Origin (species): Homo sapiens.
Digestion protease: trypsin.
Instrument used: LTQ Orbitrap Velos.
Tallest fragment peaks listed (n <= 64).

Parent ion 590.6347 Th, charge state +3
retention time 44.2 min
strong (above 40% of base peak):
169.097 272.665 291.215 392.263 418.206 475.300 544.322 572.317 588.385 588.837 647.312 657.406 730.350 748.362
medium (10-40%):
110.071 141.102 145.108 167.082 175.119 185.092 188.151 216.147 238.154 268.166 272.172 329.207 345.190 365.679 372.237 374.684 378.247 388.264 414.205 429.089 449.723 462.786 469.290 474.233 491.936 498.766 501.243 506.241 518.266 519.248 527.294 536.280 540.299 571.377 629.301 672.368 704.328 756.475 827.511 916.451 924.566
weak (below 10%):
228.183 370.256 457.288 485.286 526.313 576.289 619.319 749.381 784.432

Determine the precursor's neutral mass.
1768.882 Da [(m/z − 1.00728) × 3].

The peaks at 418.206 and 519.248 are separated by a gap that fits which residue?
Gap 101.042: threonine (T), residue mass 101.048.

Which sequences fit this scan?
1. (itraq4)-GTDTQTPAVLS(ph)PSK(itraq4) (high, 99%)

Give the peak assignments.
141.102: PA-CO internal
145.108: tag ion
167.082: PS-H2O internal
169.097: PA internal
185.092: PS internal
238.154: y3 2+
268.166: PAV internal
272.665: y4-H3PO4 2+
291.215: y1
329.207: y5-H3PO4 2+
378.247: y2
418.206: b3
457.288: y3-H2O
462.786: y8-H3PO4 2+
475.300: y3
501.243: b4-H2O
519.248: b4
544.322: y4-H3PO4
619.319: a5
629.301: b5-H2O
647.312: b5
657.406: y5-H3PO4
730.350: b6-H2O
748.362: b6
756.475: y6-H3PO4
827.511: y7-H3PO4
916.451: b8
924.566: y8-H3PO4

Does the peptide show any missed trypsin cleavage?
It has none.